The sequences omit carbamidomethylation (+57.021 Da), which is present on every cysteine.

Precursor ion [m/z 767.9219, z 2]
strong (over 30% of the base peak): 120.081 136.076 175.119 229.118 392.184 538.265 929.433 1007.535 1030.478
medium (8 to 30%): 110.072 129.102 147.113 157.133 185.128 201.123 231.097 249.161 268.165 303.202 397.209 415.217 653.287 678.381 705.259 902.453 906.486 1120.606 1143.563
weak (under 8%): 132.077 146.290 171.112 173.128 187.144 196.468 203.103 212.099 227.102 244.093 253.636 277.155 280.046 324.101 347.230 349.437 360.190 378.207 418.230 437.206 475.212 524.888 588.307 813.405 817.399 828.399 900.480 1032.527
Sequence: ALTELTEVFLDGVK
Assignment confidence: 99%
Alternatives: none
Elemental formula: C70H115N15O23; Calculated monoisotopic mass: 1533.8290 Da; Precursor mass error: +0.1 ppm; Bonds covered: 8 of 13; Source protein: FANCI solenoid 1 domain-containing protein (NEMVEDRAFT_v1g136350, A7SX64); Neutral mass: 1533.829 Da; Order not shown by the fragments: A1-L2, T3-E4, E7-V8, F9-L10, G12-V13
Interpreted peaks: 120.081 [Imm-F]; 1007.535 [y9]; 678.381 [y6]; 129.102 [y1-H2O]; 157.133 [a2]; 185.128 [b2]; 906.486 [y8]; 303.202 [y3]; 397.209 [b4-H2O]; 147.113 [y1]; 415.217 [b4]; 268.165 [b3-H2O]; 418.230 [y4]

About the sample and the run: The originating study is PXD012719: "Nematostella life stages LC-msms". The origin of the sample is Nematostella vectensis. The proteins underwent trypsin digestion. Mass spectrometer used: Q Exactive. The software merged each recognised isotope cluster into one peak at charge 1.